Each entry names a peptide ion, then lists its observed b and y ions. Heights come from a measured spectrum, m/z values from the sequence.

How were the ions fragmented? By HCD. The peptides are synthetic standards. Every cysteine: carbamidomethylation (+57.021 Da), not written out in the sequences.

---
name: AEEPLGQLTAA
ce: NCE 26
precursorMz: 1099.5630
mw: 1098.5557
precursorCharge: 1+
mz: [770.44, 838.43, 725.35, 939.48, 1010.52, 597.29, 899.48, 540.27, 560.30, 330.13, 503.28, 427.18, 201.09, 375.22, 262.14]
rel_int: [100, 87, 70, 47, 40, 19, 15, 10, 8, 7, 7, 7, 6, 5, 4]
annotation: ["y8", "b8", "b7", "b9", "b10", "b6", "y9", "b5", "y6", "b3", "y5", "b4", "b2", "y4", "y3"]

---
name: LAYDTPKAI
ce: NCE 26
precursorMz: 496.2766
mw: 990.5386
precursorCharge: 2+
mz: [807.42, 185.13, 878.46, 644.36, 428.29, 529.33, 404.22, 395.21, 789.41, 860.45, 132.10, 348.19, 203.14, 463.22, 430.73, 331.23, 564.27, 439.73, 661.32, 265.17]
rel_int: [100, 64, 39, 34, 34, 26, 20, 16, 10, 8, 6, 5, 5, 4, 4, 3, 3, 2, 1, 1]
annotation: ["y7", "b2", "y8", "y6", "y4", "y5", "y7++", "b7++", "b7", "b8", "y1", "b3", "y2", "b4", "b8++", "y3", "b5", "y8++", "b6", "y5++"]

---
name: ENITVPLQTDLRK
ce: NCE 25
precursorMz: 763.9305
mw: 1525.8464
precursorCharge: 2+
mz: [970.57, 1170.68, 244.09, 1069.64, 557.29, 458.22, 357.18, 585.85, 642.39, 416.30, 485.79, 760.43, 535.32, 632.37, 699.41, 873.52, 1283.77, 303.21, 147.11]
rel_int: [100, 12, 10, 9, 8, 7, 6, 5, 4, 4, 4, 2, 2, 2, 2, 1, 1, 1, 1]
annotation: ["y8", "y10", "b2", "y9", "b5", "b4", "b3", "y10++", "y11++", "y3", "y8++", "y6", "y9++", "y5", "y12++", "y7", "y11", "y2", "y1"]

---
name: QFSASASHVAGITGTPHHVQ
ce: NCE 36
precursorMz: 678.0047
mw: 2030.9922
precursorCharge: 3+
mz: [617.32, 383.20, 1117.57, 1046.54, 876.43, 775.38, 147.08, 677.35, 520.26, 276.13, 1216.64, 309.16, 799.91, 246.14, 989.52, 718.36, 756.39, 629.31]
rel_int: [100, 86, 65, 57, 51, 39, 33, 33, 32, 24, 23, 22, 18, 15, 12, 12, 12, 10]
annotation: ["y5", "y3", "y11", "y10", "y8", "y7", "y1", "y13++", "y4", "b2", "y12", "y5++", "y16++", "y2", "y9", "y6", "y15++", "b13++"]